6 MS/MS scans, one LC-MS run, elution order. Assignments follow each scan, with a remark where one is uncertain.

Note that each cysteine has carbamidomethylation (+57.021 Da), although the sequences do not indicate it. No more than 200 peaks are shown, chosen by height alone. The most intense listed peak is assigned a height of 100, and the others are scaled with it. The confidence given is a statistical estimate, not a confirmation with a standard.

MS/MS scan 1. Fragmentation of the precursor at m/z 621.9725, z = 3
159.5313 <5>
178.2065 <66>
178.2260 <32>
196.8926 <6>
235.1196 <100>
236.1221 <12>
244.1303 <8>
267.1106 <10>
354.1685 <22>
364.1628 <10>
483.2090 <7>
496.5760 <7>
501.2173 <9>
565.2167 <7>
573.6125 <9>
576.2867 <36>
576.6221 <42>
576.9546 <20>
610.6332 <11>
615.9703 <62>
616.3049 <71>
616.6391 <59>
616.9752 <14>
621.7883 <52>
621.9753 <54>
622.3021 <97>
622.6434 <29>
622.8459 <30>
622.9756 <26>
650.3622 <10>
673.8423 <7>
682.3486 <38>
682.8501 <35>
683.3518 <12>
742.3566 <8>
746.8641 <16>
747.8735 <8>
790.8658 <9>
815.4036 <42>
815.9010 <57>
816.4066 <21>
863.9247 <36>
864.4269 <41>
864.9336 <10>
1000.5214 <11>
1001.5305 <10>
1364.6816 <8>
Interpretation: HPHEPHEHGRPPPPDK (0.90)
PTMs: none
Matched intensity: 68%
Measured neutral mass: 1862.896 Da
Peak identities:
b2: 235.1196
b2 M+1: 236.1221
y2-H2O: 244.1303
int. HE: 267.1106
b3-H2O: 354.1685
int. PHE: 364.1628
b4-H2O: 483.2090
b4: 501.2173
y15+++: 576.2867
y15+++ M+1: 576.6221
y15+++ M+2: 576.9546
precursor-H2O+++: 615.9703
precursor-H2O+++ M+1: 616.3049
precursor-H2O+++ M+2: 616.6391
precursor-H2O+++ M+3: 616.9752
precursor+++: 621.9753
y6: 650.3622
y12-NH3++: 673.8423
y12++: 682.3486
y12++ M+1: 682.8501
y12++ M+2: 683.3518
y13++: 746.8641
y14++: 815.4036
y14++ M+1: 815.9010
y14++ M+2: 816.4066
y15++: 863.9247
y15++ M+1: 864.4269
y15++ M+2: 864.9336
y9: 1000.5214
y9 M+1: 1001.5305

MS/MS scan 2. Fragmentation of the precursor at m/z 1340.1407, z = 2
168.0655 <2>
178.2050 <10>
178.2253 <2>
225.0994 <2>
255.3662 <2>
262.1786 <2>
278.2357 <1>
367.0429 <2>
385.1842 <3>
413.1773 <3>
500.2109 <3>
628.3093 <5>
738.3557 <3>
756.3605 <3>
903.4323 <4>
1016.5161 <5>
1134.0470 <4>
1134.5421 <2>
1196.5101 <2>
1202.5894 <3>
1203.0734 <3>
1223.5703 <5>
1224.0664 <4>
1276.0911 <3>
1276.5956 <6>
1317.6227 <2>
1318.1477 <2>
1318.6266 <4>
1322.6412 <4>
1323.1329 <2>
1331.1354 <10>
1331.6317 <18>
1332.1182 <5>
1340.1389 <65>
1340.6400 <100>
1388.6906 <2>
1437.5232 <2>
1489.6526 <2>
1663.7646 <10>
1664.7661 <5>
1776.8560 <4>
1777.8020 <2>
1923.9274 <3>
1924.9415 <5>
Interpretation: TSSHSKQFISSTAYNREGSTFESK (0.90)
PTMs: none
Matched intensity: 82%
Measured neutral mass: 2678.267 Da
Peak identities:
int. SH: 225.0994
a4: 385.1842
b4: 413.1773
b5: 500.2109
b6: 628.3093
b7-H2O: 738.3557
b7: 756.3605
b8: 903.4323
b9: 1016.5161
y20++: 1134.0470
y20++ M+1: 1134.5421
y21++: 1202.5894
b22++: 1223.5703
b22++ M+1: 1224.0664
y11: 1317.6227
precursor-H2O++: 1331.1354
precursor-H2O++ M+1: 1331.6317
precursor++: 1340.1389
precursor++ M+1: 1340.6400
y15: 1663.7646
y15 M+1: 1664.7661
y16: 1776.8560
y17: 1923.9274
b17: 1924.9415

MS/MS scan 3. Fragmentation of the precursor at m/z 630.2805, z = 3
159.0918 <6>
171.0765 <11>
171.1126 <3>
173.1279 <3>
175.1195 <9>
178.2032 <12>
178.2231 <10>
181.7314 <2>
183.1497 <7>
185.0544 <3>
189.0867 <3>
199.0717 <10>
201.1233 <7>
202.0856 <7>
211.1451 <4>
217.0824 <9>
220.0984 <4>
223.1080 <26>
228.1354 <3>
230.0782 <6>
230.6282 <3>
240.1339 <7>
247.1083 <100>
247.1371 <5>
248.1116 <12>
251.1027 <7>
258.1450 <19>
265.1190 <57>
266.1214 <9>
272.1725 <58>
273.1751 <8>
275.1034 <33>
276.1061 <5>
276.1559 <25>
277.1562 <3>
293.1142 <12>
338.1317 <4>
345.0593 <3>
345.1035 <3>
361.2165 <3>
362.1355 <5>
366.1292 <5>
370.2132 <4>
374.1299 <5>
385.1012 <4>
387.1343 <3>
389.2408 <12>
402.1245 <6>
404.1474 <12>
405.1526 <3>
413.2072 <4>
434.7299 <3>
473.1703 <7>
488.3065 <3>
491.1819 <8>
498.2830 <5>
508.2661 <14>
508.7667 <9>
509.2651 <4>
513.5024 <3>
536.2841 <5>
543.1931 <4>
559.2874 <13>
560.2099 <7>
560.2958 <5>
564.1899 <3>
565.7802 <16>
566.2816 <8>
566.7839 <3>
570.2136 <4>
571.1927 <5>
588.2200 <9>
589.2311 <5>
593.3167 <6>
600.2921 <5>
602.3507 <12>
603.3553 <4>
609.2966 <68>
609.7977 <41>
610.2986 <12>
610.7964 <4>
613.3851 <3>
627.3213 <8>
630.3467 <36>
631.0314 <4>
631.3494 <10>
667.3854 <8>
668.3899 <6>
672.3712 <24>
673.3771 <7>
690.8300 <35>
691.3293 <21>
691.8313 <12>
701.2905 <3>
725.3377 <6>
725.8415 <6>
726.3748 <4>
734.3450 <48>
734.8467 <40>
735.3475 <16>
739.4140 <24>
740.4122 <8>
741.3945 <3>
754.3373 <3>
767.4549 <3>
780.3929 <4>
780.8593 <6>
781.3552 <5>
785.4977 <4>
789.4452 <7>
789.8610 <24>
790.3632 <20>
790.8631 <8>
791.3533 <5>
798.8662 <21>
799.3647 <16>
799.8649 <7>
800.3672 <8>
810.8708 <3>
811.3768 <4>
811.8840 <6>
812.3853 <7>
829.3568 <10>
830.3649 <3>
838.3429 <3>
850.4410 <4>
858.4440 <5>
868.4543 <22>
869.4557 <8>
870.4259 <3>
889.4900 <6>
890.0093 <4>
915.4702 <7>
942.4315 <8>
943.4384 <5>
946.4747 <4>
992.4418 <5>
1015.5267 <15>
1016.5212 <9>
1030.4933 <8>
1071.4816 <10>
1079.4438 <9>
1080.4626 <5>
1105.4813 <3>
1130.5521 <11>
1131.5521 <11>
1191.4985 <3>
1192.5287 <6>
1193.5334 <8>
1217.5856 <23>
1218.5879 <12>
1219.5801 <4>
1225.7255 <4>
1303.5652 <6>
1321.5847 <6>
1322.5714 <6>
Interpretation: EYESYSDFEHNVIEK (0.99)
PTMs: none
Matched intensity: 56%
Protein: Complement component C8 beta chain (C8B, A0A1D5RJJ1)
Protein positions: 233-247
Protein's organism: Macaca mulatta
Measured neutral mass: 1887.820 Da
Peak identities:
int. ES-CO: 189.0867
int. ES-H2O: 199.0717
int. ES: 217.0824
int. SY-CO: 223.1080
int. SY: 251.1027
y2-H2O: 258.1450
a2: 265.1190
a2 M+1: 266.1214
b2-H2O: 275.1034
b2-H2O M+1: 276.1061
y2: 276.1559
y2 M+1: 277.1562
b2: 293.1142
int. YSD: 366.1292
y6++: 370.2132
y3: 389.2408
b3-H2O: 404.1474
b3-H2O M+1: 405.1526
y7++: 434.7299
y4: 488.3065
b4-H2O: 491.1819
y8++: 508.2661
y8++ M+1: 508.7667
y8++ M+2: 509.2651
y9++: 565.7802
y9++ M+1: 566.2816
y9++ M+2: 566.7839
y10-H2O++: 600.2921
y5: 602.3507
y5 M+1: 603.3553
y10++: 609.2966
y10++ M+1: 609.7977
y10++ M+2: 610.2986
y10++ M+3: 610.7964
y11++: 690.8300
y11++ M+1: 691.3293
y11++ M+2: 691.8313
y12-H2O++: 725.3377
y12-H2O++ M+1: 725.8415
y12++: 734.3450
y12++ M+1: 734.8467
y12++ M+2: 735.3475
y6: 739.4140
y6 M+1: 740.4122
y13-H2O++: 789.8610
y13-H2O++ M+1: 790.3632
y13-H2O++ M+2: 790.8631
y13++: 798.8662
y13++ M+1: 799.3647
y13++ M+2: 799.8649
y13++ M+3: 800.3672
y7-H2O: 850.4410
y7: 868.4543
y7 M+1: 869.4557
y8: 1015.5267
y8 M+1: 1016.5212
y9: 1130.5521
y9 M+1: 1131.5521
y10: 1217.5856
y10 M+1: 1218.5879
Probable second peptide in the scan: DNDGWLTADPR, charge 2, m/z 630.29; its peaks: y1 175.1195, b2 230.0782, y2 272.1725, b3 345.1035, b4 402.1245, y5 559.2874, y6 672.3712, b6 701.2905, y8 915.4702, y9 1030.4933

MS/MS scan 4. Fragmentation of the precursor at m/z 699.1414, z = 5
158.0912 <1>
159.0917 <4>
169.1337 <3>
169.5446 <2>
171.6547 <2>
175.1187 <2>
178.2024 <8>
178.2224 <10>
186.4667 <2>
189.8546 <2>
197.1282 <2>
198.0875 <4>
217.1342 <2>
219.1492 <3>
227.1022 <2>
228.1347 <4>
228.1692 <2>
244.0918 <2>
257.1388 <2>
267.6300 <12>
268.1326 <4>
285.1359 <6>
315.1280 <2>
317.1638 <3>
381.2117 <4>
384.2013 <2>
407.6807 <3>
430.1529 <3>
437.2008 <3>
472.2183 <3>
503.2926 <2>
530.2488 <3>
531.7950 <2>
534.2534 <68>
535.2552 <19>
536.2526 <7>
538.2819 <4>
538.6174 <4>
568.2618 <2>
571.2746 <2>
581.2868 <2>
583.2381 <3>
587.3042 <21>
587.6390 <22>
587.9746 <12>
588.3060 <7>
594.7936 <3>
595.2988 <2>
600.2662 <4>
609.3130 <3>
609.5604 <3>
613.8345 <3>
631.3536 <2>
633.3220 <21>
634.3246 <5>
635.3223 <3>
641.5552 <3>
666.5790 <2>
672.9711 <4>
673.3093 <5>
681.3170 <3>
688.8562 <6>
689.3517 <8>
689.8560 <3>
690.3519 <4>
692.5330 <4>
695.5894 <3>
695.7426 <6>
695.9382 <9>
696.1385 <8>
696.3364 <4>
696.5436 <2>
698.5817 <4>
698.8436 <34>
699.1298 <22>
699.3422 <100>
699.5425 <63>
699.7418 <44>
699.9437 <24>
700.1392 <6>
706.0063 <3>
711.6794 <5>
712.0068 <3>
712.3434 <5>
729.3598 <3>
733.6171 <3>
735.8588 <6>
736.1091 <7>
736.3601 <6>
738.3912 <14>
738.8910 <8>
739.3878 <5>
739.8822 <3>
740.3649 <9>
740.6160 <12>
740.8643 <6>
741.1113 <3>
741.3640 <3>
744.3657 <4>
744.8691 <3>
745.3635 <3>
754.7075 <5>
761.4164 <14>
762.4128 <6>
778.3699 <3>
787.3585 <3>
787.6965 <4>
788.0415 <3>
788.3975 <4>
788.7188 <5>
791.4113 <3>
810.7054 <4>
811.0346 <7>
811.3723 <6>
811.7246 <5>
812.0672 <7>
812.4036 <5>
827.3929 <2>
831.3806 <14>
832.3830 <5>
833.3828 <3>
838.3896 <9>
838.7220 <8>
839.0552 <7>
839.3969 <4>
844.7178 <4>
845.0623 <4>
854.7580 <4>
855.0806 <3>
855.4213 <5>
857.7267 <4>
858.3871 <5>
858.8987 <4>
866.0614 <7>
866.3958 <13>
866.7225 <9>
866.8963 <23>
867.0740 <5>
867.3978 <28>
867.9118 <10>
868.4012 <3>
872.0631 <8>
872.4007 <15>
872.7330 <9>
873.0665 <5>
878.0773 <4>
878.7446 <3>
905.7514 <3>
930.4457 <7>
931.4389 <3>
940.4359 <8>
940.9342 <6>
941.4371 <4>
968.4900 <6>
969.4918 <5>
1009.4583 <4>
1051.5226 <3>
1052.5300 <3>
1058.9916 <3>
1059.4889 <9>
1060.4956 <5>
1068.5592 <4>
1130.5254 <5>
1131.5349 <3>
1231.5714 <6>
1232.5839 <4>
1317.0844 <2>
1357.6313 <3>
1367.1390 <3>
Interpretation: WERPFDVEATKEEDFHVDQATTVKVPMMR (0.99)
PTMs: none
Matched intensity: 44%
Measured neutral mass: 3490.671 Da
Peak identities:
y1-NH3: 158.0912
immonium W: 159.0917
int. VP-CO: 169.1337
y1: 175.1187
int. VP: 197.1282
int. VK: 228.1692
int. DQ: 244.0918
int. FH-CO: 257.1388
y4++: 267.6300
y4++ M+1: 268.1326
int. FH: 285.1359
int. DQA: 315.1280
y5++: 317.1638
y6++: 381.2117
int. FHV: 384.2013
b6-NH3++: 407.6807
y3: 437.2008
b8++: 530.2488
y9++: 531.7950
y4: 534.2534
y4 M+1: 535.2552
y14+++: 538.2819
y14+++ M+1: 538.6174
y15+++: 587.3042
y15+++ M+1: 587.6390
y15+++ M+2: 587.9746
y15+++ M+3: 588.3060
y5: 633.3220
y5 M+1: 634.3246
y5 M+2: 635.3223
b16+++: 672.9711
b16+++ M+1: 673.3093
y12++: 688.8562
y12++ M+1: 689.3517
y12++ M+2: 689.8560
y12++ M+3: 690.3519
precursor-NH3^5: 695.7426
precursor-NH3^5 M+1: 695.9382
precursor-NH3^5 M+2: 696.1385
precursor-NH3^5 M+3: 696.3364
b17+++: 706.0063
y18+++: 711.6794
b12-H2O++: 735.8588
b12-H2O++ M+1: 736.3601
y13++: 738.3912
y13++ M+1: 738.8910
y13++ M+2: 739.3878
y6: 761.4164
y6 M+1: 762.4128
b20+++: 810.7054
b20+++ M+1: 811.0346
b20+++ M+2: 811.3723
b6: 831.3806
b6 M+1: 832.3830
b6 M+2: 833.3828
y22+++: 854.7580
b14-NH3++: 858.3871
b14++: 866.8963
b14++ M+1: 867.3978
b22+++: 878.0773
b7: 930.4457
b15++: 940.4359
b15++ M+1: 940.9342
b15++ M+2: 941.4371
b8: 1059.4889
b8 M+1: 1060.4956
b9: 1130.5254
b9 M+1: 1131.5349
b10: 1231.5714
b10 M+1: 1232.5839
b23-NH3++: 1357.6313

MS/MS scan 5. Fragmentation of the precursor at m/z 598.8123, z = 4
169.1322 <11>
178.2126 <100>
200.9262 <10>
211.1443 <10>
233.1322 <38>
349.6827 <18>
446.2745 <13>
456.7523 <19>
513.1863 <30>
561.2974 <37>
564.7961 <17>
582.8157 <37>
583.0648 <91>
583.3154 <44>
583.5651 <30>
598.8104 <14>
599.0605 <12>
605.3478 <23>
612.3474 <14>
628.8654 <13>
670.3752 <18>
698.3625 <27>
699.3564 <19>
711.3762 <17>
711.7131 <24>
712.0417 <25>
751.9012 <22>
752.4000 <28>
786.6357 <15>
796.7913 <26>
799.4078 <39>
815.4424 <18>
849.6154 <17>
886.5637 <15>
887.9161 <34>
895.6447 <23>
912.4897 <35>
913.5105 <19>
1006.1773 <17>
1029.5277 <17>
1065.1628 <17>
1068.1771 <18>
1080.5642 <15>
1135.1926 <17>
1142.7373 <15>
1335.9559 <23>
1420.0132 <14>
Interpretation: MLEEIM[+15.9949]KYEALILTHDASIR (0.55) / M[+15.9949]LEEIMKYEALILTHDASIR (0.35)
Measured neutral mass: 2391.220 Da
Peak identities, taking the likeliest candidate:
y6++: 349.6827
y4: 446.2745
y8++: 456.7523
y5: 561.2974
precursor-CH4SO++++: 582.8157
precursor-CH4SO++++ M+1: 583.0648
precursor-CH4SO++++ M+2: 583.3154
precursor-CH4SO++++ M+3: 583.5651
precursor++++: 598.8104
precursor++++ M+1: 599.0605
y11++: 605.3478
y6: 698.3625
y7: 799.4078
y14++: 815.4424
y8: 912.4897

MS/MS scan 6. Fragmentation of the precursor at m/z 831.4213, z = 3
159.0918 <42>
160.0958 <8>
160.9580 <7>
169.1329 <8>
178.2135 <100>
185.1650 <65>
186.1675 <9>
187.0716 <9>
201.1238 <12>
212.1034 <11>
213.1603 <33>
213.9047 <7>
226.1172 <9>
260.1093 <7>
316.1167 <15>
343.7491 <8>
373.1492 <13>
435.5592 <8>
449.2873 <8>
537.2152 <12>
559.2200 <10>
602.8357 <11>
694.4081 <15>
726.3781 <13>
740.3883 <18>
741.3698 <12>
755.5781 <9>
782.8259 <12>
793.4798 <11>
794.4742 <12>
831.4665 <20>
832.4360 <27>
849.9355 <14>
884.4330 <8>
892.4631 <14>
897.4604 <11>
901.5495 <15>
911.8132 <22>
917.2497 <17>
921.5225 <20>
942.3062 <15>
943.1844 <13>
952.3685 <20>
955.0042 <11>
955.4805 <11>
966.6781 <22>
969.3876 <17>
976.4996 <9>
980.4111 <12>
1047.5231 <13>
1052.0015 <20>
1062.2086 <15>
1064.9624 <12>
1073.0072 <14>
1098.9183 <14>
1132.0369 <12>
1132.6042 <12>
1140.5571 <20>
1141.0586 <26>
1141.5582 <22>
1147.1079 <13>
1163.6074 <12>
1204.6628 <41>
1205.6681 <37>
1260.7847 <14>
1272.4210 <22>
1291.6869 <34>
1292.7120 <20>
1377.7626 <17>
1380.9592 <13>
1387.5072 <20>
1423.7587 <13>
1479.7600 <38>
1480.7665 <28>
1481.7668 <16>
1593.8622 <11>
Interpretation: IVEGWDAEIGMSPWQVMLFRK (0.90)
PTMs: none
Matched intensity: 41%
Measured neutral mass: 2491.242 Da
Peak identities:
immonium W: 159.0918
immonium W M+1: 160.0958
a2: 185.1650
a2 M+1: 186.1675
b2: 213.1603
int. DAE: 316.1167
int. EGW: 373.1492
y9++: 602.8357
y5: 694.4081
y12++: 740.3883
y6: 793.4798
y7: 921.5225
y17++: 1047.5231
y19-NH3++: 1132.0369
y19++: 1140.5571
y19++ M+1: 1141.0586
y19++ M+2: 1141.5582
y9: 1204.6628
y9 M+1: 1205.6681
y10: 1291.6869
y12: 1479.7600
y12 M+1: 1480.7665
y12 M+2: 1481.7668

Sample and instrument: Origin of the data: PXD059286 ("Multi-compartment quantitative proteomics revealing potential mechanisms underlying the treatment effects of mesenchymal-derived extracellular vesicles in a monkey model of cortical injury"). Source organism: Macaca mulatta. High Select depletion of abundant plasma proteins, detergent-cocktail extraction, precipitation and on-pellet trypsin digestion (SEPOD); nano-LC on 65 cm CSH C18 column, 180 min gradient, Orbitrap Fusion Lumos DDA, 240k MS1, HCD MS2 in Orbitrap. The sample: material: depleted plasma; health: cortical injury of primary motor cortex; time: 14 days after injury (before second infusion). Digest: trypsin. Which instrument and fragmentation? Orbitrap Fusion Lumos and HCD.